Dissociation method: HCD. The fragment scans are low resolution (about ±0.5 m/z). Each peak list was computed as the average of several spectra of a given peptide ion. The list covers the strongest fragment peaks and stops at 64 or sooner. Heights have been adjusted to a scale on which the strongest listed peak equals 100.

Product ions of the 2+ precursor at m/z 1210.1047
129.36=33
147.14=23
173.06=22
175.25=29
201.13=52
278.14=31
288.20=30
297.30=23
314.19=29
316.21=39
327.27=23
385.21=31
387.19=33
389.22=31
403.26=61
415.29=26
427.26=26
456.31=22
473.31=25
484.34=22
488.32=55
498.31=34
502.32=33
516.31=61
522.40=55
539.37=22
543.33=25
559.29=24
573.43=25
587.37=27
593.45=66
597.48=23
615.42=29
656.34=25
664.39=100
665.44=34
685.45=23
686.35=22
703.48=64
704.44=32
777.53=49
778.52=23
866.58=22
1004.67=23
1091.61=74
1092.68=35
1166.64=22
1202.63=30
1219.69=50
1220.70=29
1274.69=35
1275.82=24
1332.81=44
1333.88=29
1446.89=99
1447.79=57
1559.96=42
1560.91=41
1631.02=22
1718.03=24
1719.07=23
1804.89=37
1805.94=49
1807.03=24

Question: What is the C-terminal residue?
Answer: K, lysine.

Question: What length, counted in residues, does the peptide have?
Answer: Its length is 23 residues.

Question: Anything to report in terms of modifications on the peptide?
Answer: Negative.

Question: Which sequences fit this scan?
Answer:
1) AESDIVSSAINIQSNLLAADEMK (confidence 99%)

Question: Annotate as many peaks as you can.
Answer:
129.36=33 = unassigned
147.14=23 = y1
173.06=22 = a2
175.25=29 = unassigned
201.13=52 = b2
278.14=31 = y2
288.20=30 = b3
297.30=23 = unassigned
314.19=29 = unassigned
316.21=39 = unassigned
327.27=23 = unassigned
385.21=31 = b4-H2O
387.19=33 = unassigned
389.22=31 = unassigned
403.26=61 = b4
415.29=26 = unassigned
427.26=26 = unassigned
456.31=22 = unassigned
473.31=25 = unassigned
484.34=22 = unassigned
488.32=55 = a5
498.31=34 = b5-H2O
502.32=33 = unassigned
516.31=61 = b5
522.40=55 = y4
539.37=22 = unassigned
543.33=25 = unassigned
559.29=24 = unassigned
573.43=25 = unassigned
587.37=27 = a6
593.45=66 = y5
597.48=23 = b6-H2O
615.42=29 = b6
656.34=25 = unassigned
664.39=100 = y6
665.44=34 = y6 isotope
685.45=23 = b7-NH3
686.35=22 = unassigned
703.48=64 = unassigned
704.44=32 = unassigned
777.53=49 = y7
778.52=23 = y7 isotope
866.58=22 = unassigned
1004.67=23 = y9
1091.61=74 = y10
1092.68=35 = y10 isotope
1166.64=22 = unassigned
1202.63=30 = unassigned
1219.69=50 = y11
1220.70=29 = y11 isotope
1274.69=35 = unassigned
1275.82=24 = unassigned
1332.81=44 = y12
1333.88=29 = y12 isotope
1446.89=99 = y13
1447.79=57 = y13 isotope
1559.96=42 = y14
1560.91=41 = y14 isotope
1631.02=22 = y15
1718.03=24 = y16
1719.07=23 = y16 isotope
1804.89=37 = y17
1805.94=49 = y17 isotope
1807.03=24 = unassigned

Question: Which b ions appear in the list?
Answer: b2, b3, b4, b5 and b6.

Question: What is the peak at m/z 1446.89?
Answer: m/z 1446.89 represents y13, namely the last 13 residues (NIQSNLLAADEMK), charge 1+.

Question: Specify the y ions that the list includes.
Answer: y1, y2, y4, y5, y6, y7, y9, y10, y11, y12, y13, y14, y15, y16 and y17.